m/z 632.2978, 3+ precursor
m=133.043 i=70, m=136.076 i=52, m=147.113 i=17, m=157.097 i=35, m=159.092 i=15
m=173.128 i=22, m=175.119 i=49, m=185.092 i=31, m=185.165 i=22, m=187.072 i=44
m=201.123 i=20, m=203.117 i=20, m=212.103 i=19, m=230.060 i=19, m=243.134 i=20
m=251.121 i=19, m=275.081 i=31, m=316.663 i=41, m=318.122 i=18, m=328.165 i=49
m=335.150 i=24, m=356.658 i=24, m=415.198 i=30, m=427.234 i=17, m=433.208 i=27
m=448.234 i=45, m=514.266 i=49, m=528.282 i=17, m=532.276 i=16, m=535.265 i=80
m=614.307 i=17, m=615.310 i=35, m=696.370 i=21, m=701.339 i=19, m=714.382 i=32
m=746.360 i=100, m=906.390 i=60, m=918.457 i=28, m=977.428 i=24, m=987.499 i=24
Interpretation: SPFTVTVGEAC(cam)NPSLC(cam)R
Confidence in the match: confident
Mods: carbamidomethylation on C11 and carbamidomethylation on C16
Monoisotopic mass: 1893.8713 Da
Precursor mass error: +0.1 ppm
Share of listed intensity explained: 73%
Bond coverage: 11 of 16
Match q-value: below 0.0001
Neutral mass: 1893.872 Da
Order not fixed by the main ion series: S1-P2, F3-T4, T6-E9
Identified fragments:
- 133.043: Imm-C(cam)
- 157.097: a2
- 173.128: internal TV-28
- 175.119: y1
- 185.092: b2
- 187.072: internal GE
- 201.123: internal TV
- 212.103: internal NP
- 275.081: internal C(cam)N
- 316.663: y5^2
- 318.122: y2-17
- 335.150: y2
- 415.198: b4-18
- 433.208: b4
- 448.234: y3
- 514.266: b5-18
- 532.276: b5
- 535.265: y4
- 614.307: y5-18
- 615.310: b6-18
- 714.382: b7-18
- 746.360: y6
- 906.390: y7
- 918.457: b9
- 977.428: y8

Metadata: Sample origin: Dicentrarchus labrax. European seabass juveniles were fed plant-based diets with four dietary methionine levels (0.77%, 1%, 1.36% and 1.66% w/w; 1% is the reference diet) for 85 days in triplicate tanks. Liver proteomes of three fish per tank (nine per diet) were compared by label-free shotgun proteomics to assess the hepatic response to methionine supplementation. Conditions of this sample: material: liver; time: 85 days of feeding. Cleavage enzyme: trypsin. Spectrometer: Q Exactive.